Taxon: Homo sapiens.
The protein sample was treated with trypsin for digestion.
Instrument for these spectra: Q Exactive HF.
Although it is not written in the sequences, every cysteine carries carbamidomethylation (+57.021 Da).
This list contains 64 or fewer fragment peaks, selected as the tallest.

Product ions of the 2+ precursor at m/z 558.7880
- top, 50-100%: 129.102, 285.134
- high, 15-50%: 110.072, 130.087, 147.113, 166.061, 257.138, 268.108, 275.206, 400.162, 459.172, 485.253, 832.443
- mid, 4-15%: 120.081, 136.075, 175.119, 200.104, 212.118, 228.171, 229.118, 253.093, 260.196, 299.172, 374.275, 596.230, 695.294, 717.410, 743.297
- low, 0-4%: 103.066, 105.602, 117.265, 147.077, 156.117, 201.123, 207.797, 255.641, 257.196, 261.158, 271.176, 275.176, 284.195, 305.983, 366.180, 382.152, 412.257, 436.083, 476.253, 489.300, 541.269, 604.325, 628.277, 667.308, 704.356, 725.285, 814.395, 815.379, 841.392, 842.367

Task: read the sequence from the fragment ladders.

The 2+ precursor at m/z 558.7880 corresponds to a neutral mass of 1115.561 Da.

The y series is read from the C-terminus and starts from water plus a proton (19.018):
y1 147.113: +128.095 = K
y2 275.206: +128.093 = K
y3 374.275: +99.069 = V
y4 489.300: +115.025 = D
y5 604.325: +115.025 = D
y6 717.410: +113.085 = L/I
y7 832.443: +115.033 = D
Spacing between the final y ion and MH+: 284.13 = a gap (could be F + H, in either order)

b fragments, read from the N-terminus, starting with one proton (1.007):
b2 285.134: +284.127 = a gap (could be F + H, in either order)
b3 400.162: +115.028 = D
b5 628.277: +228.115 = a gap (could be D + L/I, or E + V, in either order)
b6 743.297: +115.020 = D
b7 842.367: +99.070 = V
How far from the last b ion to MH+ minus water? 256.19 = possibly K + K

Result: (284.127 Da)DLDDVKK, incomplete where a mass is shown. Leu and Ile weigh the same, so both are written L.

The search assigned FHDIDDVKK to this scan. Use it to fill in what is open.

Gap 284.127 -> FH (284.127)
The peptide's calculated mass is 1115.561 Da.

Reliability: very strong, 99%
What each peak is:
y1 147.11
y2 275.21
y3 374.28
y4 489.30
y5 604.33
y6 717.41
y7 832.44
y8^2 485.25
b2 285.13
b3 400.16
b5 628.28
b6 743.30
b7 842.37
y1-18 129.10
y1-17 130.09
y2-18 257.20
y8-18^2 476.25
b3-18 382.15
b6-18 725.29
a2 257.14
int(DI-28) 201.12
int(VK) 228.17
int(DI) 229.12
int(HD) 253.09
int(DIDD) 459.17
Imm-H 110.07
Imm-F 120.08